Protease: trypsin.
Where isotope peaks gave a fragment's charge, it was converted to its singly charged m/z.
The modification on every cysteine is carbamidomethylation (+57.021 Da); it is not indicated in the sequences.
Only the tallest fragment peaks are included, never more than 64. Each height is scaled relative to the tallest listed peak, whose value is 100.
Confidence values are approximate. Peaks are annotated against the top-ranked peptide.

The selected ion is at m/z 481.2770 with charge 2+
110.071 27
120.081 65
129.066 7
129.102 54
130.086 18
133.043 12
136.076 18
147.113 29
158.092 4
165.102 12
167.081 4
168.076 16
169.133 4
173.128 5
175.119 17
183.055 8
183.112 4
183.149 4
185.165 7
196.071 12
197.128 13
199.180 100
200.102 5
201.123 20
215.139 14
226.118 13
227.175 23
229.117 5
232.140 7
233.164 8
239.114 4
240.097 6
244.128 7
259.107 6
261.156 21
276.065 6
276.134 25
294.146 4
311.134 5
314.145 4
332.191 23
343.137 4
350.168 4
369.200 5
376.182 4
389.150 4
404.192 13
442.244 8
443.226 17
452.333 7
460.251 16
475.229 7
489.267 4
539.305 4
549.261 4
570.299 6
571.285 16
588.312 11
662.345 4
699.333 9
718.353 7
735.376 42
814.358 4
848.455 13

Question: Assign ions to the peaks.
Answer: y1 +K at 147.113, y2 +N at 261.156, y3 +A at 332.191, y4 +Q at 460.251, y5 +Q at 588.312, y6 +F at 735.376, y7 +L at 848.455, b2 +LL at 227.175, y1-H2O at 129.102, y1-NH3 at 130.086, y2-NH3 at 244.128, y4-NH3 at 443.226, y5-NH3 at 571.285, y6-NH3 at 718.353, a2 at 199.180, internal QA at 200.102, internal FQ at 276.134, internal QAN at 314.145, internal FQQ at 404.192, internal FQQA at 475.229, imm. F at 120.081

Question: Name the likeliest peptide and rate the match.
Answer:
#1 LLFQQANK (prob. 0.99)

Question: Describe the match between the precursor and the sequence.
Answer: Theoretical m/z = 481.2769, thus error = +0.2 ppm.

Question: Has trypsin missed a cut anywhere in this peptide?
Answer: Zero.

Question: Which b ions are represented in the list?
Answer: b2.